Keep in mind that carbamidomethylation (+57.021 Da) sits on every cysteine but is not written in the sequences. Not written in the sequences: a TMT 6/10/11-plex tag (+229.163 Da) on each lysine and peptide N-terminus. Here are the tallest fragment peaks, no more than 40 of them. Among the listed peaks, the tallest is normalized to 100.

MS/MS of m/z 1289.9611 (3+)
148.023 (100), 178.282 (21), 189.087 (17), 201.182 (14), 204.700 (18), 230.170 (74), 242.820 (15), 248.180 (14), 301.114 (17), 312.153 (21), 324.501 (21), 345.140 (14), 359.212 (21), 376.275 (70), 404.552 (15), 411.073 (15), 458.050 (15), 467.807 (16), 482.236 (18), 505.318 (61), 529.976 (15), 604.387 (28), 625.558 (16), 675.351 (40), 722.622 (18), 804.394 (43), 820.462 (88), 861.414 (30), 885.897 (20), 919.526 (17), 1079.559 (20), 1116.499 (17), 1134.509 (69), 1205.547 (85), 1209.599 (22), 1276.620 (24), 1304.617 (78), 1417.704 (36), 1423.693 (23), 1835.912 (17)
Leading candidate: ETGGTEGTGDAVLGENVSEEGLLSQECVSEVEK
Conf.: very high, 99%
Mods: only the fixed ones | Formula: C154[13C]8H265N39[15N]2O65S | Intensity explained: 68% | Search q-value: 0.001 | From protein: A-kinase anchor protein 1, mitochondrial (Akap1, O08715) | Position in protein: 187-219 | Precursor neutral mass: 3866.861 Da
What each peak is: [(230.170, "tag ion"), (301.114, "internal GEN"), (345.140, "internal SQE"), (359.212, "b1"), (376.275, "y1"), (505.318, "y2"), (604.387, "y3"), (675.351, "b5"), (804.394, "b6"), (820.462, "y5"), (861.414, "b7"), (919.526, "y6"), (1079.559, "y7"), (1116.499, "b10-H2O"), (1134.509, "b10"), (1205.547, "b11"), (1276.620, "a12"), (1304.617, "b12"), (1417.704, "b13"), (1423.693, "y10"), (1835.912, "y14")]

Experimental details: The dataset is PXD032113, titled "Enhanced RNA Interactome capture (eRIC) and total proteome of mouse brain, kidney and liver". Sampled organism(s): Mus musculus. The sample: strain: C57BL/6J; genotype: wild type. Protein cleavage by trypsin. For these measurements the instrument was Orbitrap Fusion Lumos.